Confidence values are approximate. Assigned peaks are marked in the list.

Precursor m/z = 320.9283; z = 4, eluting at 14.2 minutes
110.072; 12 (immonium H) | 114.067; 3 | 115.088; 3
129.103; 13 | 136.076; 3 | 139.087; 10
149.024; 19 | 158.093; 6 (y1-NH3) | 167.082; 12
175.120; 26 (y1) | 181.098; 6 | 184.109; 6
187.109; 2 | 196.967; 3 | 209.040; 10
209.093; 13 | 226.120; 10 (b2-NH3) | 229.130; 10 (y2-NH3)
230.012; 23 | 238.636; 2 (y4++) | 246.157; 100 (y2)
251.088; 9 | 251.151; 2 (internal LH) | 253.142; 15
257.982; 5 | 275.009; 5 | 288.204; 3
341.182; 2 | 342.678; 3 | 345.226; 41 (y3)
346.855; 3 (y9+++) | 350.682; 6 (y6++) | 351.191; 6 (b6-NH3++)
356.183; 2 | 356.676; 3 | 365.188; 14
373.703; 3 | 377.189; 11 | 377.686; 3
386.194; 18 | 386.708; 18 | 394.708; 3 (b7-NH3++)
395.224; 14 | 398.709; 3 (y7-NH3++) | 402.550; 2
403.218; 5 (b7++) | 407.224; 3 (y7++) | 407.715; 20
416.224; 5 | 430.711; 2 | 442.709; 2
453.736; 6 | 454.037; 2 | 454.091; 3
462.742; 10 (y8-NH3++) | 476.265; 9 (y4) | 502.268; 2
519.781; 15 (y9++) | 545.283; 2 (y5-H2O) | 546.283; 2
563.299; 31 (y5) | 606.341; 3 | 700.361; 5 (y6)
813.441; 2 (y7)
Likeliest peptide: NKPQLHSMVAR
Conf.: secure, 99%
Modifications: none | Calculated mass: 1279.6819 Da | Bond coverage: 8 of 10 | Protein match: PiggyBac transposable element-derived protein 5 (PGBD5, Q8N414) | Protein positions: 317-327 | Observed mass: 1279.684 Da | Order taken from the database: N1-K2, P3-Q4

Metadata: The biological material was derived from Homo sapiens. Proteins were subjected to digestion with trypsin. Peptides were fragmented with HCD.